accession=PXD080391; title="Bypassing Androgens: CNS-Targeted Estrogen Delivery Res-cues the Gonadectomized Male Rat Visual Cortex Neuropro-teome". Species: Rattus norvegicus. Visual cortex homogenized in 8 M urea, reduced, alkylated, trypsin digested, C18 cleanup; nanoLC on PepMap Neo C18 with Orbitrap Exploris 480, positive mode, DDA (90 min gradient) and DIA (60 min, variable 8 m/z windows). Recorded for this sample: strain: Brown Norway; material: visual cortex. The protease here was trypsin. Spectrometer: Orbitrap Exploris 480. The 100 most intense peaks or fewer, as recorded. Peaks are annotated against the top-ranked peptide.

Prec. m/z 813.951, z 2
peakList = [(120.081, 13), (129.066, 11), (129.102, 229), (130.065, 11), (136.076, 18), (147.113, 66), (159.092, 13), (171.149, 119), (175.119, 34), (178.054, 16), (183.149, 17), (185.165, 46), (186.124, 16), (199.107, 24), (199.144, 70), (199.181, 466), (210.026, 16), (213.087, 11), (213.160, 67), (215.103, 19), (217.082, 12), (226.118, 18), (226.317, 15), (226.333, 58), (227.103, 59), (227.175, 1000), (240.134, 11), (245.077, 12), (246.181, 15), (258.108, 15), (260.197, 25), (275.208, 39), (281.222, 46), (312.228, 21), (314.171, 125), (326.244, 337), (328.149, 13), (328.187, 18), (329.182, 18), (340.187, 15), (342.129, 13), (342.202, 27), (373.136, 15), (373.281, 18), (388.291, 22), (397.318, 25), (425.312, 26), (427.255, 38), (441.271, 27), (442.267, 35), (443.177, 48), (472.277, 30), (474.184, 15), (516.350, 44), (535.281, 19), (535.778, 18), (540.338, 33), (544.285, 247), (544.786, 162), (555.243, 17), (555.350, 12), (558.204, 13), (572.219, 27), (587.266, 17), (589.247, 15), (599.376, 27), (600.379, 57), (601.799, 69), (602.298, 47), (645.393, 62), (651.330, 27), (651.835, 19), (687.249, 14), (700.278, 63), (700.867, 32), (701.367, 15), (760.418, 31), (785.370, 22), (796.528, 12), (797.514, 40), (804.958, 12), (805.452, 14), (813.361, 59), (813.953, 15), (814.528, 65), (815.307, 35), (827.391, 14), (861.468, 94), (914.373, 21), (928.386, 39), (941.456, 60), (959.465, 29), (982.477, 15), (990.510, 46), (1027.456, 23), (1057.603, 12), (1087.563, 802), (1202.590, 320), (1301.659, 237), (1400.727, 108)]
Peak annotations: y1 = 147.113; y2 = 275.208; y3 = 388.291; y4 = 516.350; y5 = 645.393; y6 = 760.418; y7 = 861.468; y8 = 990.510; y9 = 1087.563; y9(2+) = 544.285; y10 = 1202.590; y10(2+) = 601.799; y11 = 1301.659; y11(2+) = 651.330; y12 = 1400.727; y12(2+) = 700.867; b2 = 227.175; b3 = 326.244; b4 = 425.312; b5 = 540.338; y1-H2O = 129.102; y9-H2O(2+) = 535.281; a2 = 199.181; a4 = 397.318; precursor(2+) = 813.953; VV-CO internal = 171.149; LV-CO internal = 185.165; PE-CO internal = 199.107; VV internal = 199.144; DP internal = 213.087; LV internal = 213.160; VD internal = 215.103; TD internal = 217.082; PE internal = 227.103; DE internal = 245.077; EQ internal = 258.108; LVV internal = 312.228; VVD internal = 314.171; PET internal = 328.149; DPE internal = 342.129; DEQ internal = 373.136; LVVD internal = 427.255; DPET internal = 443.177; TDEQ internal = 474.184; PETDE internal = 572.219; PETDEQ internal = 700.278; y9-H2O(2+)+i = 535.778; y9(2+)+i = 544.786; y10(2+)+i = 602.298; y11(2+)+i = 651.835; y12(2+)+i = 701.367
Peptide call: LLVVDPETDEQLKK
How sure: confident
Runners-up: none
Mods: none | Calculated monoisotopic mass: 1625.8876 Da | Intensity explained: 82% | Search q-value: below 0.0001 | From protein: Na(+)/H(+) exchange regulatory cofactor NHE-RF1 (Nherf1, Q9JJ19) | Location: 88-101 | Organism: Rattus norvegicus